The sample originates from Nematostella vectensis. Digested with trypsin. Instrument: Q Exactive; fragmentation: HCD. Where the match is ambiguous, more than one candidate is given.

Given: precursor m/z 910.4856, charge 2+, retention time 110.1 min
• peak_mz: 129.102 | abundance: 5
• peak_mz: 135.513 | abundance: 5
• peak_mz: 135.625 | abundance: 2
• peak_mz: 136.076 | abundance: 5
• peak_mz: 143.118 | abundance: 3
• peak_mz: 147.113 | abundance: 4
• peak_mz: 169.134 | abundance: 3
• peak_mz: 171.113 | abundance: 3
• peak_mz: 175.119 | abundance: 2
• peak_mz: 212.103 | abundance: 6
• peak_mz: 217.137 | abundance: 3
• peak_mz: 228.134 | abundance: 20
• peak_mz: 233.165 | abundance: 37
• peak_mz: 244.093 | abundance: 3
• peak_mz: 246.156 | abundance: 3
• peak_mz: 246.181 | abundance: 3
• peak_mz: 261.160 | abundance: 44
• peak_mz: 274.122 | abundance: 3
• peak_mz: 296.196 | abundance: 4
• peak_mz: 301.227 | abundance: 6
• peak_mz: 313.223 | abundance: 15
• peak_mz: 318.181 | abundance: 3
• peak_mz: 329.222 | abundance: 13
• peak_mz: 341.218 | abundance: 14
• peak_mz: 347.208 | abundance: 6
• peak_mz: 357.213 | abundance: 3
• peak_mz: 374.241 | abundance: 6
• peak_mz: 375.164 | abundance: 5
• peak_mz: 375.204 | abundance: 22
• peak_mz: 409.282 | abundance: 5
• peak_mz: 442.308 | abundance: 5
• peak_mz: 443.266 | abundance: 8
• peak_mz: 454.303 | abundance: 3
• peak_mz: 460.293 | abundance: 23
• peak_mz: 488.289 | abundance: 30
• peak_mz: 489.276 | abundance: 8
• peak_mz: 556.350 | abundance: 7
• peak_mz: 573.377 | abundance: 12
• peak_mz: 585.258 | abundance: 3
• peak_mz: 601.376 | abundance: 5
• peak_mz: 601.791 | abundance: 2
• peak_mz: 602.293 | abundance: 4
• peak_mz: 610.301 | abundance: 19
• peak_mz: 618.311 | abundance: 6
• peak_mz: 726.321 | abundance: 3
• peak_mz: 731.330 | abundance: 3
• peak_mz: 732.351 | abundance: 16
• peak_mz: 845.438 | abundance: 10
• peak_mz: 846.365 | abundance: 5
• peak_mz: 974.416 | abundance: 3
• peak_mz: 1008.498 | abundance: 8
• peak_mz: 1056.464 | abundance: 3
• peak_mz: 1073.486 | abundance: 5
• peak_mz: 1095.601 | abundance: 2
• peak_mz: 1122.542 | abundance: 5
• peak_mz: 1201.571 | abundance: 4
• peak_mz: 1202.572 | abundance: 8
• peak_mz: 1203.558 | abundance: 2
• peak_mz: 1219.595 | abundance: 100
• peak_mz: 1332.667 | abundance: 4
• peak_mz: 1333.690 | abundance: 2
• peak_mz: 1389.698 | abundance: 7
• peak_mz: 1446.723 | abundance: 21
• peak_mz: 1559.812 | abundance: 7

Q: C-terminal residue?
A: Lysine, written K.

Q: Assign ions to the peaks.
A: y1+ +K 147.113; y2+ +V 246.181; y5+ +EDQ 618.311; y6+ +N 732.351; y7+ +L 845.438; y8+ +Y 1008.498; y9+ +N 1122.542; y10+ +P 1219.595; y10++ 610.301; y11+ +L 1332.667; y12+ +G 1389.698; y14+ +IG 1559.812; b2+ +IF 261.160; b3+ +I 374.241; b5+ +GG 488.289; b6+ +L 601.376; b13+ 1446.723; y1-H2O+ 129.102; y3-NH3+ 357.213; y10-H2O+ 1201.571; y10-NH3+ 1202.572; y10-NH3++ 601.791; a2+ 233.165; a5+ 460.293; a6+ 573.377; int(IG-CO) 143.118; int(IG) 171.113; int(PN) 212.103; int(LN) 228.134; int(NE) 244.093; int(FIG) 318.181; int(IGGL) 341.218; int(PNY) 375.164; int(FIGG) 375.204; int(PNYLN) 602.293; imm Y 136.076

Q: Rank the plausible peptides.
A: IFIGGLPNYLNEDQVK - 0.99

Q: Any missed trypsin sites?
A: None were missed.

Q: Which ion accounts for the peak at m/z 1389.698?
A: The peak at m/z 1389.698 is y12+: the last 12 residues (GLPNYLNEDQVK), charge 1+.

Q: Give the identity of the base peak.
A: m/z 1219.595 is assigned as y10+, that is, the last 10 residues (PNYLNEDQVK), charge 1+.